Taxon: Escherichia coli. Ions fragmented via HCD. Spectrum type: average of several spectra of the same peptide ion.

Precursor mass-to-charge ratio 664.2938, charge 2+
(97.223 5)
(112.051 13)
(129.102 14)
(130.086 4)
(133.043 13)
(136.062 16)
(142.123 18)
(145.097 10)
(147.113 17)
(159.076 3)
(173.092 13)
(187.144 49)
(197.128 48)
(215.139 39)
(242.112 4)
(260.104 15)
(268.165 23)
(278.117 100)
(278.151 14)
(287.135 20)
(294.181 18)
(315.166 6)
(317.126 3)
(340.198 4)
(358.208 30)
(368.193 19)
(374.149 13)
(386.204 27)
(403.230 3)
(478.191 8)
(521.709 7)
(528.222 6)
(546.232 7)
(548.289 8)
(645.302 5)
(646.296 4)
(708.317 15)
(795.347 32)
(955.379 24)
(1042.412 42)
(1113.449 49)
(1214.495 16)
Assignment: ITASC[+57.0215]SC[+57.0215]GNVMK
Confidence: high, 99%
Runners-up: none in contention
Mods: carbamidomethylation on C5 and carbamidomethylation on C7; Monoisotopic mass: 1326.5730 Da; Explained intensity: 57%; Bond coverage: 9 of 11; Source protein: Large ribosomal subunit protein bL31 (rpmE, P0A7M9); Position in protein: 12-23; Organism: Escherichia coli; Order not shown by the fragments: G8-V10
Peak assignments: 147.113: y1, 278.151: y2, 548.289: y5, 708.317: y6, 795.347: y7, 955.379: y8, 478.191: y8++, 1042.412: y9, 521.709: y9++, 1113.449: y10, 1214.495: y11, 215.139: b2, 129.102: y1-H2O, 130.086: y1-NH3, 197.128: b2-H2O, 268.165: b3-H2O, 187.144: a2, 145.097: internal-TA-CO, 159.076: internal-AS, 173.092: internal-TA, 133.043: imm. C(cam)